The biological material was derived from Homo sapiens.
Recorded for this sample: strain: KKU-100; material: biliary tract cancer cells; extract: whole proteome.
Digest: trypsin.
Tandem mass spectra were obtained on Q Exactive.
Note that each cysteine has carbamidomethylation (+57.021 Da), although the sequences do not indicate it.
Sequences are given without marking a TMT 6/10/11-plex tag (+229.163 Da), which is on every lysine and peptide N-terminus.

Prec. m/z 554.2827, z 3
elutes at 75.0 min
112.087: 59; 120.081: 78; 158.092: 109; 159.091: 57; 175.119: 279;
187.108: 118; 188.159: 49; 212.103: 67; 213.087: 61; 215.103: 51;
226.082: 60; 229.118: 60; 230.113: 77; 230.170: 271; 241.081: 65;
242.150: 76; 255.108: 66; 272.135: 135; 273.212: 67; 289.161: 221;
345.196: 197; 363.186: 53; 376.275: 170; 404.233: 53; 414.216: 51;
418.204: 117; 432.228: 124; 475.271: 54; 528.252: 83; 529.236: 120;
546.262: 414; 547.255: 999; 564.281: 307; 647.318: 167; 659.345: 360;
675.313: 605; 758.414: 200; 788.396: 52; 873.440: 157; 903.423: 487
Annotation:
  547.26 b3
  675.31 b4
  903.42 b6
  546.26 y4
  659.35 y5
  175.12 y1
  230.17 cleaved tag
  289.16 y2
  758.41 y6
  345.20 b1
  647.32 a4
  873.44 y7
  272.14 y2-NH3
  432.23 b2
  187.11 int(DV-CO)
  418.20 y3
  158.09 y1-NH3
  528.25 y4-H2O
  242.15 int(QL)
  229.12 int(LD)
  112.09 Imm-R-NH3
  404.23 a2
  788.40 b5
  414.22 b2-H2O
  215.10 int(DV)
Top candidate: DSDQLDVIQENR 0.99
Chemical formula: C65[13C]4H114N19[15N]O27
Monoisotopic mass: 1659.8267 Da
Explained intensity: 80%
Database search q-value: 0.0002
Taxon: Homo sapiens